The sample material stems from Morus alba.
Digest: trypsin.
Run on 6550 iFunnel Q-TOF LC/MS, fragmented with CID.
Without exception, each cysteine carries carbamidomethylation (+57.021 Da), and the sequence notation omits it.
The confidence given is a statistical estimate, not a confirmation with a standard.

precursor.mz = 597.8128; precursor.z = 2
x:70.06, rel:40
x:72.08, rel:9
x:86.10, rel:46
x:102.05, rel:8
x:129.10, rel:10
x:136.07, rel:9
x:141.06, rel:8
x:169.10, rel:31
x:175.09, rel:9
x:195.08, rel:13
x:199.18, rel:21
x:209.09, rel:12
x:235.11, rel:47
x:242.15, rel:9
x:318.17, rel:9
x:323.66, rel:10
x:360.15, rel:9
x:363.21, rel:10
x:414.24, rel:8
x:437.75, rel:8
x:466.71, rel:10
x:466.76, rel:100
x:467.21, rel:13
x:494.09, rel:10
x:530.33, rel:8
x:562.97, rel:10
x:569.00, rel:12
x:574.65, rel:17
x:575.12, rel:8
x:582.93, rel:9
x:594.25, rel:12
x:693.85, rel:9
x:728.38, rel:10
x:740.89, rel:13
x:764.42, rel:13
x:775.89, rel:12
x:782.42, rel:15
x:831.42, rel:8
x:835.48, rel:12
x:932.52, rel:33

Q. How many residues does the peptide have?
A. 11 residues long.

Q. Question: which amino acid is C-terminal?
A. K, lysine.

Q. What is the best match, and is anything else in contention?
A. DFPAYAVLGNK
P(correct): 99%
Not ruled out: none found

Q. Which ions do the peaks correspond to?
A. y3 at 318.17; y5 at 530.33; y7 at 764.42; y8 at 835.48; y9 at 932.52; y9^2 at 466.76; b3 at 360.15; b5 at 594.25; y1-H2O at 129.10; y4-NH3 at 414.24; a2 at 235.11; int(PA) at 169.10; imm(P) at 70.06; imm(V) at 72.08; imm(L/I) at 86.10; imm(Y) at 136.07